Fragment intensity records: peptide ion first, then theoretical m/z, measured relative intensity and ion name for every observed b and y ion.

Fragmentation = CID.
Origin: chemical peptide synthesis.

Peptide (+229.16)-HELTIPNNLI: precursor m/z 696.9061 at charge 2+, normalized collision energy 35
(496.2717 0.020) <b2+>
(517.7952 0.020) <b7++>
(570.3246 0.510) <y5+>
(574.8167 0.200) <b8++>
(609.3558 0.050) <b3+>
(631.3588 1.000) <b9++>
(683.4086 0.040) <y6+>
(710.4034 0.050) <b4+>
(823.4875 0.780) <b5+>
(1034.5833 0.010) <b7+>

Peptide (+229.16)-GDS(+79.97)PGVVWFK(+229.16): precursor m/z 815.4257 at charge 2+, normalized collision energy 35
(287.1917 0.020) <b1+>
(376.2757 0.140) <y1+>
(402.2186 0.210) <b2+>
(523.3442 0.100) <y2+>
(569.2170 0.090) <b3+>
(666.2697 0.010) <b4+>
(709.4235 0.150) <y3+>
(723.2912 0.050) <b5+>
(808.4919 0.080) <y4+>
(822.3596 0.030) <b6+>
(907.5603 0.040) <y5+>
(921.4280 0.090) <b7+>
(964.5817 0.040) <y6+>
(1061.6345 1.000) <y7+>
(1107.5073 0.050) <b8+>
(1228.6329 0.080) <y8+>
(1254.5758 0.060) <b9+>

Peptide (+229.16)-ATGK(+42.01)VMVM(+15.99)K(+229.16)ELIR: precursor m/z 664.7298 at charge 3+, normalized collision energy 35
(288.2030 0.040) <y2+>
(301.2073 0.140) <b1+>
(315.1946 0.090) <b4++>
(364.7289 0.100) <b5++>
(401.2871 0.280) <y3+>
(402.2550 0.120) <b2+>
(430.2491 0.120) <b6++>
(444.2974 0.090) <y5++>
(459.2765 0.040) <b3+>
(479.7833 0.070) <b7++>
(517.8151 0.040) <y6++>
(530.3297 0.130) <y4+>
(553.3010 0.050) <b8++>
(567.3493 0.060) <y7++>
(629.3820 0.620) <b4+>
(632.8696 0.220) <y8++>
(682.4038 0.080) <y9++>
(728.4504 0.430) <b5+>
(731.9299 0.090) <b9++>
(767.4565 0.050) <y10++>
(795.9673 0.390) <y11++>
(846.4911 0.330) <y12++>
(852.9933 0.390) <b11++>
(859.4909 0.250) <b6+>
(887.5876 1.000) <y5+>
(909.5353 0.570) <b12++>
(958.5593 0.100) <b7+>
(1034.6229 0.050) <y6+>
(1105.5947 0.020) <b8+>
(1133.6914 0.020) <y7+>
(1264.7318 0.010) <y8+>

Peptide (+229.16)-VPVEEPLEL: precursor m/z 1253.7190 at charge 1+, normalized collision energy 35
(426.2914 0.020) <b2+>
(471.2813 0.150) <y4+>
(525.3598 0.100) <b3+>
(600.3239 0.020) <y5+>
(654.4024 0.340) <b4+>
(729.3665 0.010) <y6+>
(783.4450 1.000) <b5+>
(880.4977 0.060) <b6+>
(925.4877 0.650) <y8+>
(993.5818 0.220) <b7+>
(1122.6244 0.820) <b8+>

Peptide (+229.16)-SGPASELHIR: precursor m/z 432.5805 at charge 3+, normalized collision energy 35
(175.1190 0.330) <y1+>
(213.1346 0.319) <y3++>
(269.6766 0.406) <y4++>
(288.2030 0.428) <y2+>
(317.2022 0.033) <b1+>
(334.1979 0.066) <y5++>
(374.2237 0.428) <b2+>
(377.7140 0.517) <y6++>
(413.2325 0.308) <y7++>
(425.2619 1.000) <y3+>
(461.7589 0.088) <y8++>
(471.2765 0.176) <b3+>
(490.2696 0.121) <y9++>
(504.7692 0.406) <b8++>
(538.3460 0.593) <y4+>
(542.3136 0.626) <b4+>
(561.3113 0.330) <b9++>
(629.3456 0.209) <b5+>
(667.3886 0.154) <y5+>
(754.4206 0.198) <y6+>
(758.3882 0.428) <b6+>
(825.4577 0.022) <y7+>
(871.4723 0.132) <b7+>

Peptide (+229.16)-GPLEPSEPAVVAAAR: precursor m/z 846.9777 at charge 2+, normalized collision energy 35
(287.1917 0.050) <b1+>
(384.2444 0.010) <b2+>
(388.2303 0.010) <y4+>
(487.2987 0.020) <y5+>
(497.3285 0.120) <b3+>
(586.3671 0.010) <y6+>
(598.8171 0.150) <y12++>
(626.3711 0.670) <b4+>
(703.8856 0.010) <y14++>
(723.4238 0.010) <b5+>
(754.4570 0.330) <y8+>
(810.4559 0.140) <b6+>
(883.4996 0.020) <y9+>
(939.4985 0.260) <b7+>
(970.5316 0.030) <y10+>
(1067.5844 1.000) <y11+>
(1107.5884 0.060) <b9+>
(1196.6270 0.090) <y12+>
(1206.6567 0.060) <b10+>
(1305.7252 0.040) <b11+>
(1309.7111 0.010) <y13+>
(1376.7623 0.020) <b12+>
(1406.7638 0.130) <y14+>
(1447.7994 0.020) <b13+>
(1518.8365 0.050) <b14+>

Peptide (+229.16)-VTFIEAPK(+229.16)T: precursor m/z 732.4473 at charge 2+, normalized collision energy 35
(329.2386 0.340) <b1+>
(387.7316 0.020) <y5++>
(430.2863 0.210) <b2+>
(444.2736 0.020) <y6++>
(477.3234 0.060) <y2+>
(517.8078 0.020) <y7++>
(568.3317 0.030) <y8++>
(574.3762 0.910) <y3+>
(577.3547 0.430) <b3+>
(645.4133 0.720) <y4+>
(672.9182 1.000) <b8++>
(690.4388 0.450) <b4+>
(774.4559 0.430) <y5+>
(819.4814 0.760) <b5+>
(887.5400 0.360) <y6+>
(890.5185 0.650) <b6+>
(987.5712 0.040) <b7+>
(1034.6084 0.230) <y7+>
(1135.6560 0.570) <y8+>

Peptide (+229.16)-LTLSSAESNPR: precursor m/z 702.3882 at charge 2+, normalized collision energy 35
(272.1717 0.130) <y2+>
(301.6483 0.010) <y5++>
(343.2543 0.380) <b1+>
(386.2146 0.040) <y3+>
(444.3019 0.270) <b2+>
(473.2467 0.880) <y4+>
(531.2647 0.010) <y10++>
(557.3860 0.300) <b3+>
(602.2892 0.120) <y5+>
(644.4180 0.220) <b4+>
(673.3264 0.200) <y6+>
(731.4501 0.130) <b5+>
(760.3584 0.210) <y7+>
(802.4872 0.210) <b6+>
(847.3904 0.570) <y8+>
(931.5298 0.800) <b7+>
(960.4745 0.320) <y9+>
(1018.5618 0.130) <b8+>
(1061.5222 1.000) <y10+>
(1132.6047 0.440) <b9+>
(1229.6575 0.080) <b10+>

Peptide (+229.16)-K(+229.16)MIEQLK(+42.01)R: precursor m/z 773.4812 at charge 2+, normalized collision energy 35
(345.2245 0.080) <y2+>
(458.3085 0.060) <y3+>
(480.8013 0.120) <b4++>
(544.8306 0.360) <b5++>
(586.3671 0.640) <y4+>
(587.4281 0.720) <b1+>
(601.3726 0.220) <b6++>
(686.4254 0.960) <b7++>
(715.4097 0.220) <y5+>
(718.4686 0.250) <b2+>
(828.4938 0.160) <y6+>
(831.5527 0.240) <b3+>
(959.5342 0.400) <y7+>
(960.5953 1.000) <b4+>
(1088.6538 0.210) <b5+>
(1201.7379 0.200) <b6+>
(1371.8434 0.410) <b7+>